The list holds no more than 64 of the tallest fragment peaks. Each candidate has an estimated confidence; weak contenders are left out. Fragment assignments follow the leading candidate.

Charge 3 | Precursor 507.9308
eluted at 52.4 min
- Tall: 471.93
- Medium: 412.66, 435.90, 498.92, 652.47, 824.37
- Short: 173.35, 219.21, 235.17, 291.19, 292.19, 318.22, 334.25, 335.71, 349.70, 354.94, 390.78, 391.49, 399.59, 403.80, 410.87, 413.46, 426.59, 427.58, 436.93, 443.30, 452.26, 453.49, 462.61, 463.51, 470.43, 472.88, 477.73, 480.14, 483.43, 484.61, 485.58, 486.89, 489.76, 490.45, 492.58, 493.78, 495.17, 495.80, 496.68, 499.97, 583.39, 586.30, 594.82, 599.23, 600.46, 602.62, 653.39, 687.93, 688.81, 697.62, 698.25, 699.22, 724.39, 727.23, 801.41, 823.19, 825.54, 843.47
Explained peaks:
b6++: 349.70
y8++: 412.66
b9++: 470.43
y11++: 594.82
b5+: 599.23
y12++: 652.47
y13++: 687.93
b6+: 698.25
b6+ M+1: 699.22
y8+: 824.37
y8+ M+1: 825.54
Interpretation: FADQHVPGSPFSVK[Label:13C(6)] [near certain, 99%]
Modified residues: a heavy SILAC label on K14 | Molecular formula: C64[13C]6H102N18O20 | Error: -0.9 ppm | Backbone bonds with an ion: 6 of 13 | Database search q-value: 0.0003 | Protein: Filamin-A (Flna, Q8BTM8) | Location: 2120-2133 | Precursor neutral mass: 1520.771 Da | Order not shown by the fragments: Q4-H5, P7-S9, P10-K14

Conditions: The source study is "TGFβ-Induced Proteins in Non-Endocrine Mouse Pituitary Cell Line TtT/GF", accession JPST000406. Origin (species): Mus musculus. Conditions of this sample: strain: TtT/GF; material: cultured cells; silac mix: vehicle (light) and TGFβ (heavy); fraction: fraction 14. The proteins underwent trypsin digestion. The measurements were made on LTQ Orbitrap. Fragments were measured at unit resolution, so match them within 0.5 m/z.